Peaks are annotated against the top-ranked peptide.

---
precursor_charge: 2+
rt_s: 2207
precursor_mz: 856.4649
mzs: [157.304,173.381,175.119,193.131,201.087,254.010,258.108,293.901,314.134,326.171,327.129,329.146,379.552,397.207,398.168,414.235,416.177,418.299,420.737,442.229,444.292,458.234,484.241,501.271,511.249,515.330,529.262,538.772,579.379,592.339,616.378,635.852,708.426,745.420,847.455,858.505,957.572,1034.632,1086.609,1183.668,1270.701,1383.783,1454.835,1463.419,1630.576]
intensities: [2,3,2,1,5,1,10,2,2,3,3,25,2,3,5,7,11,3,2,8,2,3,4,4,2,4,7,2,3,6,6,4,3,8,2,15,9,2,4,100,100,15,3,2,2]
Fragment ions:
175.119  y1
444.292  y4
515.330  y5
616.378  y6
745.420  y7
858.505  y8
957.572  y9
1086.609  y10
1183.668  y11
592.339  y11²⁺
1270.701  y12
635.852  y12²⁺
1383.783  y13
258.108  b3
329.146  b4
442.229  b5
529.262  b6
511.249  b6-H2O
414.235  a5
501.271  a6
847.455  prec-H2O²⁺
201.087  internal-AQ[+0.9840]
314.134  internal-SPE
326.171  internal-PEV
First choice: GAQ[+0.9840]AISPEVLETAGVIR
Chance of being right: 95%
Next best: none close
Calculated mass: 1710.9152 Da; Backbone bonds with an ion: 12 of 16; Protein match: Large ribosomal subunit protein uL15 (rplO, A0A0D8FX62); Protein positions: 89-105; Species: Ferrimicrobium acidiphilum; Residues the ladder does not order: G1-Q3, G14-I16

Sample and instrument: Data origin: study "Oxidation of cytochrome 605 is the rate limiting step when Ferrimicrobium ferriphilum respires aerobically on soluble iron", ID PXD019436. Sample source (organism): Ferrimicrobium acidiphilum DSM 19497. Recorded for this sample: strain: DSM 19497; material: cells. Digest: trypsin. The instrument in this experiment was Orbitrap Fusion; ions were fragmented by HCD.